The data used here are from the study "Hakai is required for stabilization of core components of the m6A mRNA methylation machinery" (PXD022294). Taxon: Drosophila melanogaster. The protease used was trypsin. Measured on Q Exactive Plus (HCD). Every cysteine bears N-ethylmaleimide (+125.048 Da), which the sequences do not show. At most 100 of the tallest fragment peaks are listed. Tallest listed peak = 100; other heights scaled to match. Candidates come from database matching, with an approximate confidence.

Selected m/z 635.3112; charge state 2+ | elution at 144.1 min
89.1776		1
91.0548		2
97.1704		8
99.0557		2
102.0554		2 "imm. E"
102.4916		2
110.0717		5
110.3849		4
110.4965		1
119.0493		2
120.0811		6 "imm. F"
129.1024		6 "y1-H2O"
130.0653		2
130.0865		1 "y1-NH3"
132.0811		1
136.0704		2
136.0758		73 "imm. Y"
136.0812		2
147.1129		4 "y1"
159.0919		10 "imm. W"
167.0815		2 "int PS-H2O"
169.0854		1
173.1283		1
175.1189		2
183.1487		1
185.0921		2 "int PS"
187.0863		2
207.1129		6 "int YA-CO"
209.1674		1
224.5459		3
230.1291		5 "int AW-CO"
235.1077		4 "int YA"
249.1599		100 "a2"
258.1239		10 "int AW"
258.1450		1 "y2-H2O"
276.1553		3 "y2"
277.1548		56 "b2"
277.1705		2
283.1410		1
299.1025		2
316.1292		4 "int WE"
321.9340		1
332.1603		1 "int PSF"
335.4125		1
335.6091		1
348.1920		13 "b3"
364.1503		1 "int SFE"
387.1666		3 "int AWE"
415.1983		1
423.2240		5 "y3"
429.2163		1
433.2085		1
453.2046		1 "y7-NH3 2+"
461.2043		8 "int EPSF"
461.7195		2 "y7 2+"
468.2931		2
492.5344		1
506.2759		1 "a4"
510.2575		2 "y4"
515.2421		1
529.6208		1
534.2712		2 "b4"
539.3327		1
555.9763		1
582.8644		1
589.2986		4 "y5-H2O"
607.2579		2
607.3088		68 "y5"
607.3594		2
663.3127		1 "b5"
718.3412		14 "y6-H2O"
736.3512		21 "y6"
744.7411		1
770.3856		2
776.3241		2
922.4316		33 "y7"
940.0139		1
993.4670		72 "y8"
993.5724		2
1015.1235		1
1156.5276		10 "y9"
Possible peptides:
- LYAWEPSFEK: confident
PTMs: none
Elemental formula: C62H84N12O17
Precursor mass error: +0.1 ppm
Explained intensity: 87%
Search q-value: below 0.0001
Neutral mass: 1268.608 Da
Stretches of unproven order: none